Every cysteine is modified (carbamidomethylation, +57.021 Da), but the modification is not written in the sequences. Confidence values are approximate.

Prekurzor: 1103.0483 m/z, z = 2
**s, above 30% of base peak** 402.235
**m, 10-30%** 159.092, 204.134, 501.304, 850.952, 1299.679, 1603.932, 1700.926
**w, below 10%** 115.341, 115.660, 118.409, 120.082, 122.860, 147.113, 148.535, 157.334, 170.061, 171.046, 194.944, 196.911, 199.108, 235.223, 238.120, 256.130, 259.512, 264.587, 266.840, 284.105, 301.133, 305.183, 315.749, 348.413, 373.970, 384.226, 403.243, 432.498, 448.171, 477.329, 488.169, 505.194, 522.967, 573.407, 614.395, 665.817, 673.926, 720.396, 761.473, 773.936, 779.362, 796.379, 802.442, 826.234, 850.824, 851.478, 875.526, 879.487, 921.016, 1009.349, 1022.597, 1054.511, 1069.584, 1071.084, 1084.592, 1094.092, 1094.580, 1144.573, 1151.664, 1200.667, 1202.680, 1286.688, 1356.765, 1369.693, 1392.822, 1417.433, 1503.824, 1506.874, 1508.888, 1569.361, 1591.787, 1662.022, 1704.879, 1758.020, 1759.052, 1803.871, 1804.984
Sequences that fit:
* WNM[Oxidation]GPPGGLQEFNFIVPTGK (prob. 99%)
Formula: C102H149N25O28S
Intensity explained: 54%
Bonds covered: 12 of 19
Organism: Homo sapiens
Measured neutral mass: 2204.082 Da
Order not shown by the fragments: W1-N2, P6-E11, F12-N13
What each peak is: 402.24 [y4] | 850.95 [y16^2] | 501.30 [y5] | 1700.93 [y16] | 204.13 [y2] | 159.09 [immonium W] | 1803.87 [b16] | 301.13 [b2] | 384.23 [y4-H2O] | 305.18 [y3] | 879.49 [y17^2] | 448.17 [b3] | 761.47 [y7] | 147.11 [y1] | 1022.60 [y9] | 505.19 [b4] | 284.11 [b2-NH3] | 488.17 [b4-NH3] | 120.08 [immonium F] | 256.13 [internal-PTG] | 238.12 [internal-PTG-H2O] | 199.11 [internal-PT] | 614.40 [y6] | 802.44 [y15^2]

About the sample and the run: The sample analysed here came from Homo sapiens. Precursors were fragmented using HCD.